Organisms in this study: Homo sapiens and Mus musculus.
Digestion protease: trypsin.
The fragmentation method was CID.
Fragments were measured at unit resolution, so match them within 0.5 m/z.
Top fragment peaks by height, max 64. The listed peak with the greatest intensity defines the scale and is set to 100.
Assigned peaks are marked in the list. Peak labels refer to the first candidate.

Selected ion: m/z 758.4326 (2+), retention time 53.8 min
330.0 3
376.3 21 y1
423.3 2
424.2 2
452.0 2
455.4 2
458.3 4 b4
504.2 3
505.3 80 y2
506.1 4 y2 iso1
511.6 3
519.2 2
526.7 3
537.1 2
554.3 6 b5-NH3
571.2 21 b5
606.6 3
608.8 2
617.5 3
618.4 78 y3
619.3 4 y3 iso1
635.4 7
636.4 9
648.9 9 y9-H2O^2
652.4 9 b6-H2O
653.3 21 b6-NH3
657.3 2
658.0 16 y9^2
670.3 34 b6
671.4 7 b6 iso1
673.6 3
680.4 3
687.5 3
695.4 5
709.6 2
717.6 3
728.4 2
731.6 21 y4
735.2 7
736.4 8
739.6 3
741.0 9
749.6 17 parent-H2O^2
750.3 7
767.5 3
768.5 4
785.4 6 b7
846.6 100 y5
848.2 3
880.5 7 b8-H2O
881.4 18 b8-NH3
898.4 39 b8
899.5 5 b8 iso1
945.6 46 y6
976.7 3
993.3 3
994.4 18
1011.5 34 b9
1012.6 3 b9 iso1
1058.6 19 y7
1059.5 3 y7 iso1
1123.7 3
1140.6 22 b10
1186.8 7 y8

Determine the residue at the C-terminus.
Lysine (K)

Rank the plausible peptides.
SNQQLVDIIEK[TMT6plex]
Confidence in the match: 99%

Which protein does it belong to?
Proteasome activator complex subunit 3 (PSME3, P61289, Homo sapiens), residues 111 to 121.